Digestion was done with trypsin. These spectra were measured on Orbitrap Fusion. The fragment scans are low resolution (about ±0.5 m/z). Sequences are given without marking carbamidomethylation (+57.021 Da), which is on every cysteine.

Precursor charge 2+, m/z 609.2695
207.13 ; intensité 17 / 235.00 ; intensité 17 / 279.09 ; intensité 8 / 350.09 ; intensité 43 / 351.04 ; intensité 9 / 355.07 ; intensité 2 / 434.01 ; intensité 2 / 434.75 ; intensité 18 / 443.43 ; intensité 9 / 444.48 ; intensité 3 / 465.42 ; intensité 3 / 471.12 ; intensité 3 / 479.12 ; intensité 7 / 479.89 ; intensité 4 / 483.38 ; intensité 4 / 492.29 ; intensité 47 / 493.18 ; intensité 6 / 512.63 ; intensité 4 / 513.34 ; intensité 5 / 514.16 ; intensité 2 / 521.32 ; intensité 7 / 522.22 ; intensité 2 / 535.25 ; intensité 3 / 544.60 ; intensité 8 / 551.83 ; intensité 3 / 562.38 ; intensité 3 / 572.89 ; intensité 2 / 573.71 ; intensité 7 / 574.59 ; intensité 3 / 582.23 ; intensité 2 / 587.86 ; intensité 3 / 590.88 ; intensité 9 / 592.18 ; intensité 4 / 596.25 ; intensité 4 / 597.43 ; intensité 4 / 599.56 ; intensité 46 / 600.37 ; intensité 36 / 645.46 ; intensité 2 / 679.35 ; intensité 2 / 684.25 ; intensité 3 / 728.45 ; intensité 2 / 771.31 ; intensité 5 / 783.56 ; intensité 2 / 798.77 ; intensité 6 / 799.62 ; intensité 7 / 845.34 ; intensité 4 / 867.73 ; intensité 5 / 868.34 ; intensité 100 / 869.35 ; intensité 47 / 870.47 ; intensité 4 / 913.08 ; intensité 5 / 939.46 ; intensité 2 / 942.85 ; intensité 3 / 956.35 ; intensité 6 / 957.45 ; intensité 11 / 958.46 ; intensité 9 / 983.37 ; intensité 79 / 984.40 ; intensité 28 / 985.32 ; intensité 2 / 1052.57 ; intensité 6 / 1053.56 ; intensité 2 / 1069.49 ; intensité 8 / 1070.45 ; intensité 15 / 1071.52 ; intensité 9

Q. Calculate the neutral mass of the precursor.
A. 1216.524 Da [(m/z − 1.00728) × 2].

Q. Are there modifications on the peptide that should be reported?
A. None.

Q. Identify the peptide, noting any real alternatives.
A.
  AYDPSYSETGK - secure, 99%

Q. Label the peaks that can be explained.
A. {"a2": 207.13, "b2": 235.00, "b3": 350.09, "b3 iso1": 351.04, "y8^2+": 434.75, "y9^2+": 492.29, "y5": 521.32, "y5 iso1": 522.22, "y10^2+": 573.71, "y6": 684.25, "y7": 771.31, "y8": 868.34, "y8 iso1": 869.35, "y9": 983.37, "y9 iso1": 984.40}

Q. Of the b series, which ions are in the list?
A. b2 and b3.

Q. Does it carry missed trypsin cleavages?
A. Count: 0.

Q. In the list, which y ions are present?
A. y5, y6, y7, y8, y9 and y10.

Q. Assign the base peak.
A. That peak, m/z 868.34, is y8: the last 8 residues (PSYSETGK), charge 1+.